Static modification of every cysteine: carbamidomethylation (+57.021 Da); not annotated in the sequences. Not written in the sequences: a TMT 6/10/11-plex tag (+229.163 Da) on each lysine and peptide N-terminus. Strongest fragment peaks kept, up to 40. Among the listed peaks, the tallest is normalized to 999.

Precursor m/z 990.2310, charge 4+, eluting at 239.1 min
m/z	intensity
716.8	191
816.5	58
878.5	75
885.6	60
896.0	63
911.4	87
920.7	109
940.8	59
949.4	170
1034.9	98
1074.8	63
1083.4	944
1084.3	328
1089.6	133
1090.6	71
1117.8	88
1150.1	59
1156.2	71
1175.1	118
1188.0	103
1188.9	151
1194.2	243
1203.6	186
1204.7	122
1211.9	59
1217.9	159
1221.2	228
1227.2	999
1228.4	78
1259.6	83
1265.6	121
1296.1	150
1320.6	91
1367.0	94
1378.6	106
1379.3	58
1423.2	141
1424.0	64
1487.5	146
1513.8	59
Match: ELGATDCINPQDYTKPIQEVLQEM[Oxidation]TDGGVDF
Match probability: 90%
Mods: oxidation on M24; Formula: C165[13C]8H271N39[15N]2O60S2; Calculated mass: 3956.9065 Da; Precursor mass error: -2.9 ppm; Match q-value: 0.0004; Residues whose order the peaks leave open: E1-D6, C7-I8, P10-Q11, D12-K15, P16-I17, Q18-V20, Q22-F31
Peak identities:
716.8	191	unassigned
816.5	58	b6
878.5	75	unassigned
885.6	60	unassigned
896.0	63	unassigned
911.4	87	unassigned
920.7	109	unassigned
940.8	59	unassigned
949.4	170	unassigned
1034.9	98	unassigned
1074.8	63	unassigned
1083.4	944	b15^2+
1084.3	328	unassigned
1089.6	133	b8
1090.6	71	b8 M+1
1117.8	88	y18-18^2+
1150.1	59	unassigned
1156.2	71	unassigned
1175.1	118	unassigned
1188.0	103	b17^2+
1188.9	151	unassigned
1194.2	243	unassigned
1203.6	186	b9
1204.7	122	b9 M+1
1211.9	59	unassigned
1217.9	159	unassigned
1221.2	228	unassigned
1227.2	999	y11
1228.4	78	y11 M+1
1259.6	83	unassigned
1265.6	121	y20^2+
1296.1	150	unassigned
1320.6	91	unassigned
1367.0	94	unassigned
1378.6	106	y22^2+
1379.3	58	unassigned
1423.2	141	b21^2+
1424.0	64	unassigned
1487.5	146	unassigned
1513.8	59	unassigned

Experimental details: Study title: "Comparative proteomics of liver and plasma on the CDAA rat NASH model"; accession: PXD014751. Sample from Rattus norvegicus. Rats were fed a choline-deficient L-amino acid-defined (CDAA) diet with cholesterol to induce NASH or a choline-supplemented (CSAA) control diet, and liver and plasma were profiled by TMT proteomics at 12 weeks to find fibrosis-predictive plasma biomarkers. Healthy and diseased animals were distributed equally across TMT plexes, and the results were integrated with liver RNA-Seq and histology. Sample conditions: strain: Han Wistar (RjHan:WI); time: 12 weeks on diet; diet: CDAA and CSAA animals mixed in one TMT plex. Protease for the digest: trypsin. The instrument was Orbitrap Fusion Lumos, and the fragmentation method was CID. Fragments were measured at unit resolution, so match them within 0.5 m/z.